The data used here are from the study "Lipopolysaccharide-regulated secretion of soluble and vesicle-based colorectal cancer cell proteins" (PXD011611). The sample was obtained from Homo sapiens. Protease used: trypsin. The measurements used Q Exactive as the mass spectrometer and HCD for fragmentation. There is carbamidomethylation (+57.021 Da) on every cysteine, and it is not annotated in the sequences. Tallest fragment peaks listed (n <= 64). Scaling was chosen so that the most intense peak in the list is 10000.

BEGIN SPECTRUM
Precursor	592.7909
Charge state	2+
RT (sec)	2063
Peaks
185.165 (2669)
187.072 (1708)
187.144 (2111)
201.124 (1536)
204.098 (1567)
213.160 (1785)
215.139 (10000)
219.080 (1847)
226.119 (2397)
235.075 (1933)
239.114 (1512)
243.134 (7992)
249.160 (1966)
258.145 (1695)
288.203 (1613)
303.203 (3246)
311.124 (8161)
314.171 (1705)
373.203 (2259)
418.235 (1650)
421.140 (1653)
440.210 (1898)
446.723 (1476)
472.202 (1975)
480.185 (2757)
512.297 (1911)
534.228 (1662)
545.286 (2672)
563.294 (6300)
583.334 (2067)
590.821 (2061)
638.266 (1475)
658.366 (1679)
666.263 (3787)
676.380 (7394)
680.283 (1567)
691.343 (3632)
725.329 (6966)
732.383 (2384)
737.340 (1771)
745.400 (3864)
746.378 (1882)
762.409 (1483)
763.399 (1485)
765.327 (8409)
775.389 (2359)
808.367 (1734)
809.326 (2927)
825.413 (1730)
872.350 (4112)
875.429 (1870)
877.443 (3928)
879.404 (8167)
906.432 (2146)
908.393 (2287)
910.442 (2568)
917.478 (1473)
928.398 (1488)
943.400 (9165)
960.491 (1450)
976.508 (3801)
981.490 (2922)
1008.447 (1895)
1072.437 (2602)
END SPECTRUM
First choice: HTGPGILSM[+15.9949]ANA
Probability: 99%
Formula: C49H81N15O17S
Calculated mass: 1183.5656 Da
Cleavages seen: 5 of 11
Measured neutral mass: 1183.567 Da
Order not fixed by the main ion series: H1-T2, G3-I6, S8-M9, N11-A12
Ion assignments: 187.072 y2-NH3, 204.098 y2, 239.114 b2, 373.203 b8-H2O++, 446.723 b9-H2O++, 545.286 b6-H2O, 563.294 b6, 658.366 b7-H2O, 676.380 b7, 745.400 b8-H2O, 910.442 b9, 981.490 b10